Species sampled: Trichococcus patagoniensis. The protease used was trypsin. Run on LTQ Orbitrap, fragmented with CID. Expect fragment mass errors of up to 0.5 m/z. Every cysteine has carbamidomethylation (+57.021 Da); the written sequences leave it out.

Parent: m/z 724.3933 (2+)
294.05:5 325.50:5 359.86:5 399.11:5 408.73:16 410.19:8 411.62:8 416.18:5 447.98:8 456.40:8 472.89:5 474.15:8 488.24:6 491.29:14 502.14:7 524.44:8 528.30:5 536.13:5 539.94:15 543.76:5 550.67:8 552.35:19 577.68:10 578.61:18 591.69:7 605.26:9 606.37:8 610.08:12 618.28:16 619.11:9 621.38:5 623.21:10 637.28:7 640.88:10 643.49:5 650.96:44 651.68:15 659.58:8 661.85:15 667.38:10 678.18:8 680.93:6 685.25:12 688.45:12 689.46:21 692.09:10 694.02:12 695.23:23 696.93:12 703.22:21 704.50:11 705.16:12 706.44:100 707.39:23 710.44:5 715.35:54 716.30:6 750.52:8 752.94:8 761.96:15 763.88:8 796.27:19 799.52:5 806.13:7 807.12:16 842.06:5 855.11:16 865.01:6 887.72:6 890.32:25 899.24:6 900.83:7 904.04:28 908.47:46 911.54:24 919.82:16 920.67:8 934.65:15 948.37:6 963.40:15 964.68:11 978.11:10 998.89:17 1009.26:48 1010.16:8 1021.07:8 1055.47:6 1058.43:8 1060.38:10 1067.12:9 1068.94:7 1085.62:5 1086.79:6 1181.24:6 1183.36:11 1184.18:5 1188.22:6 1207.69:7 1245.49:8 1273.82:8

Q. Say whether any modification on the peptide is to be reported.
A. Negative.

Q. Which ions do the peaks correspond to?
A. 491.29 is y_4, 807.12 is y_7, 908.47 is y_8, 1009.26 is y_9, 618.28 is y_11²⁺, 1058.43 is b_10, 474.15 is y_4-NH3, 623.21 is b_6-H2O, 715.35 is p-H2O²⁺, 1010.16 is y_9 iso1

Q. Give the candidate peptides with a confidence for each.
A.
1. VLLLTTSNDTTNR: 0.99

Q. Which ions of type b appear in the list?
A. b10.

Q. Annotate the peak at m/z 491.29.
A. The peak at m/z 491.29 is y_4: the last 4 residues (TTNR), charge 1+.

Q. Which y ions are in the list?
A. y4, y7, y8, y9 and y11.